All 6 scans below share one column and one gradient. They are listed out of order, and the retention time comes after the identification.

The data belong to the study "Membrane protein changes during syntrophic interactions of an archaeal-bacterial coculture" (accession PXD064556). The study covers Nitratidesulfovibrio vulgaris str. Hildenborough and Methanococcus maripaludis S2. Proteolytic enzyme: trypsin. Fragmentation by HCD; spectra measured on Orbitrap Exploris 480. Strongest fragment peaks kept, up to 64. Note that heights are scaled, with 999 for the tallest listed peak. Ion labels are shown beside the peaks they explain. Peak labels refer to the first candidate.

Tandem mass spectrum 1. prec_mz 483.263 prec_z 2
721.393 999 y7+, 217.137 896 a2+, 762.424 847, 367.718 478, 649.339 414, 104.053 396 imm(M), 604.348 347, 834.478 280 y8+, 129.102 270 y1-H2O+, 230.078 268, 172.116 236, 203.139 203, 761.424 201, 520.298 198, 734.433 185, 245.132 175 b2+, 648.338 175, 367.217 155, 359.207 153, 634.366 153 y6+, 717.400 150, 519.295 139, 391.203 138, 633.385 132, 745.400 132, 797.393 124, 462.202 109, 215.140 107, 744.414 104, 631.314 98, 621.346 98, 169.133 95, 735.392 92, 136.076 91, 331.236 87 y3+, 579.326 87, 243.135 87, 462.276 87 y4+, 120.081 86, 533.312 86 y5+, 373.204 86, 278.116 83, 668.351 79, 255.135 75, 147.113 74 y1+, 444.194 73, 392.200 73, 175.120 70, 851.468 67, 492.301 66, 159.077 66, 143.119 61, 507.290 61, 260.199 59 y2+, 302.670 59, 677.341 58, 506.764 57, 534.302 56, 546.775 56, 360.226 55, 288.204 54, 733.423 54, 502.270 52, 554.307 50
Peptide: MLSTAMALK
Certainty: almost certain, 99%
Eluted at 23.0 min

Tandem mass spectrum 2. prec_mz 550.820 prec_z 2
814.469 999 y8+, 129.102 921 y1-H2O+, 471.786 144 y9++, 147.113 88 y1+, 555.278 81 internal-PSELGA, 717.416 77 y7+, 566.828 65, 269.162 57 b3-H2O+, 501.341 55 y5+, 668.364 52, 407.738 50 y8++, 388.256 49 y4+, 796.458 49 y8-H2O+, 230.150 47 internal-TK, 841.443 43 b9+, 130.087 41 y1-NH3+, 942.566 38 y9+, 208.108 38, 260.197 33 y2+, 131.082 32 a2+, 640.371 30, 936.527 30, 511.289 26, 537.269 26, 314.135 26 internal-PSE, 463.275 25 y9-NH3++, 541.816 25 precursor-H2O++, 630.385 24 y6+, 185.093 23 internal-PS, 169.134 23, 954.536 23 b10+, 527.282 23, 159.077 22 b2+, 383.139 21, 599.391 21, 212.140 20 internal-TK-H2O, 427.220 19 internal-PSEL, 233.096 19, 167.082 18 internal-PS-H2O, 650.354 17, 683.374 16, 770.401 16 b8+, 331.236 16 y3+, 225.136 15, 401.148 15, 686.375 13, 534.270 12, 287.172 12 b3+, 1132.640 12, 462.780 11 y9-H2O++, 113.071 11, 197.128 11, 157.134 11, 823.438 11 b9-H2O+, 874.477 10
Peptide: GTKPSELGALK
Certainty: almost certain, 99%
Eluted at 13.3 min

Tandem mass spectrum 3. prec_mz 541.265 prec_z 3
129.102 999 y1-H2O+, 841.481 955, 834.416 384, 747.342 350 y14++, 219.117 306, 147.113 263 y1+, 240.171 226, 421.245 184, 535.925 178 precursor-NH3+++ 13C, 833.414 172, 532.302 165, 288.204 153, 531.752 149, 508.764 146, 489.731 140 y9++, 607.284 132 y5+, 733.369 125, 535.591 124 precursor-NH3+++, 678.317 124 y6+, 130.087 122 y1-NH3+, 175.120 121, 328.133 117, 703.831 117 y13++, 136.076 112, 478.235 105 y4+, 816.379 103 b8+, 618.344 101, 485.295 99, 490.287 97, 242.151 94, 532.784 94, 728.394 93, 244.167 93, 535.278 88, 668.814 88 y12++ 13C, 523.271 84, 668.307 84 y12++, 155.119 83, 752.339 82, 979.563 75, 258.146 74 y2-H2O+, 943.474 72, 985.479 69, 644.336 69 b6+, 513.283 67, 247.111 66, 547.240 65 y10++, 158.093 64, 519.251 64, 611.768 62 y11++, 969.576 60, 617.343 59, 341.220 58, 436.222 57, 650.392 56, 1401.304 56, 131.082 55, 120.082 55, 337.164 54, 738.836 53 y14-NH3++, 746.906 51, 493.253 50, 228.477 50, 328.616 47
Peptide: KSALEN(+0.98)GDKAEMAEK
Certainty: almost certain, 99%
Eluted at 9.6 min

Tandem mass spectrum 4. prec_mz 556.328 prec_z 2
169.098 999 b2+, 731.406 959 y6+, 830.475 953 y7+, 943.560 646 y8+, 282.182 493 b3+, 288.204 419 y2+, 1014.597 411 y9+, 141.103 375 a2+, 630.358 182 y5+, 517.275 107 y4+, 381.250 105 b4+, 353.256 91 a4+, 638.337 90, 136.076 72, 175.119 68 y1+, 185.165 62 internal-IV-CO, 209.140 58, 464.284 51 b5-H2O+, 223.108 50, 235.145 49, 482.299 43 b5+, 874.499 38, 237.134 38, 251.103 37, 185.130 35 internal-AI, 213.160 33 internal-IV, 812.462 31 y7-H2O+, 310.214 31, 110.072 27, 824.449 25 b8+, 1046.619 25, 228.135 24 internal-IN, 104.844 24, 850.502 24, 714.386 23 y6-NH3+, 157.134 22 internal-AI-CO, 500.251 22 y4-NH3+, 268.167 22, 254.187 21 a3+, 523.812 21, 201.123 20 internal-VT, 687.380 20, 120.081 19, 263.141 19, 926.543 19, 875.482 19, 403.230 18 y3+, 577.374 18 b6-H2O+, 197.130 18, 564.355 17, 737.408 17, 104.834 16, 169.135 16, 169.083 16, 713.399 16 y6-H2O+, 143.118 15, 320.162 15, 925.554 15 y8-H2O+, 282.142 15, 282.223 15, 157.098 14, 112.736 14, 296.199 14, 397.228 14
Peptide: PAIVTINDLR
Certainty: almost certain, 99%
Eluted at 28.1 min

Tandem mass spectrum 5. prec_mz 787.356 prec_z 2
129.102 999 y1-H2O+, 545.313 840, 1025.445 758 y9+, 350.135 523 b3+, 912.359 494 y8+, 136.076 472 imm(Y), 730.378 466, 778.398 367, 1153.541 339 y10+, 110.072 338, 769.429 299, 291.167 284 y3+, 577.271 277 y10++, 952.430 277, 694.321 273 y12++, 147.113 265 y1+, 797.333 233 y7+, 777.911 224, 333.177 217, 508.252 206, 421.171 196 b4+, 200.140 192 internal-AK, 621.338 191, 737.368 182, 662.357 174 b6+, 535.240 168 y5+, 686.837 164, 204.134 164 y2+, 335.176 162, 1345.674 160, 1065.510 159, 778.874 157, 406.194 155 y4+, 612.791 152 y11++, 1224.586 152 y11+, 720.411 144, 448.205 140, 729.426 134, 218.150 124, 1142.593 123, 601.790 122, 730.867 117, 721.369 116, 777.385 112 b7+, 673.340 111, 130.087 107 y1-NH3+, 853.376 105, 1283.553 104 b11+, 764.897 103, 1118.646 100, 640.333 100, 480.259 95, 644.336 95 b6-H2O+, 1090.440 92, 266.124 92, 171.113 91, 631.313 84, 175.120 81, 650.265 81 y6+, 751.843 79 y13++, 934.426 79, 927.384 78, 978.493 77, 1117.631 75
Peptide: ADYAKLDFDEDSGK
Certainty: almost certain, 99%
Eluted at 22.6 min

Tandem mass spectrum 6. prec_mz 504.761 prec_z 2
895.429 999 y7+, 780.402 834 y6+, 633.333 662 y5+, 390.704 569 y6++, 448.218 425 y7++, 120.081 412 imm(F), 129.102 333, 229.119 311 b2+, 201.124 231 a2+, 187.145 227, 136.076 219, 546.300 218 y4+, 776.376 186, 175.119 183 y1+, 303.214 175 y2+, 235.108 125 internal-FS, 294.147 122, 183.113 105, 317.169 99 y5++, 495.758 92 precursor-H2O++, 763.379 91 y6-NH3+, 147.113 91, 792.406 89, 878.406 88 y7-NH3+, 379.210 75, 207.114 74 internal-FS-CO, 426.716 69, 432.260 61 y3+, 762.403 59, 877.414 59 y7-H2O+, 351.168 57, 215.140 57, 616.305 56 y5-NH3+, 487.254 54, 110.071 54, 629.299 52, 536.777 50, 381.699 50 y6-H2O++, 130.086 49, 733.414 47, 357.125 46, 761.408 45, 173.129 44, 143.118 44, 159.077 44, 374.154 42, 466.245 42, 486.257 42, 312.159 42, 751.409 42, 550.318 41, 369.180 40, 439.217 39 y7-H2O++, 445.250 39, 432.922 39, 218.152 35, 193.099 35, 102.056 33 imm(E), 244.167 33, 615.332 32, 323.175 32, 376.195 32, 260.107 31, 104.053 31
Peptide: IDFSNEKR
Certainty: almost certain, 99%
Eluted at 13.5 min